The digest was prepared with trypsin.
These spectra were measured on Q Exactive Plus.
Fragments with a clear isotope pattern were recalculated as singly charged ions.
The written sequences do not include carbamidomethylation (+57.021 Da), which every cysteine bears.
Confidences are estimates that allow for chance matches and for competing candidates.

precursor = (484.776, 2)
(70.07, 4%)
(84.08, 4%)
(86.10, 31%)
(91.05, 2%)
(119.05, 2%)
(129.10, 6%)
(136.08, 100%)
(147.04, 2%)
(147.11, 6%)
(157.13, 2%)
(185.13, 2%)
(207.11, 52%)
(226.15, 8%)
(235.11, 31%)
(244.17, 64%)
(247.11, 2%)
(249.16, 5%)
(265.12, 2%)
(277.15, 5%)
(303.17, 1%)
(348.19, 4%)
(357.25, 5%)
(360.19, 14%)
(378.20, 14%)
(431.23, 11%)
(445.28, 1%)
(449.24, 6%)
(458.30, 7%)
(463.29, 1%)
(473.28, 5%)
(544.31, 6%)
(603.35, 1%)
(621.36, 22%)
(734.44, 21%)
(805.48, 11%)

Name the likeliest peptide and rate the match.
YAIYTIPK - 0.99

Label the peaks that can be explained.
147.11 → y1
244.17 → y2
357.25 → y3
458.30 → y4
621.36 → y5
734.44 → y6
805.48 → y7
235.11 → b2
348.19 → b3
129.10 → y1-H2O
226.15 → y2-H2O
603.35 → y5-H2O
207.11 → a2
157.13 → int AI-CO
185.13 → int AI
247.11 → int YT-H2O
249.16 → int IY-CO
265.12 → int YT
277.15 → int IY
360.19 → int IYT-H2O
378.20 → int IYT
449.24 → int AIYT
70.07 → immonium P
84.08 → immonium K-NH3
86.10 → immonium L/I
136.08 → immonium Y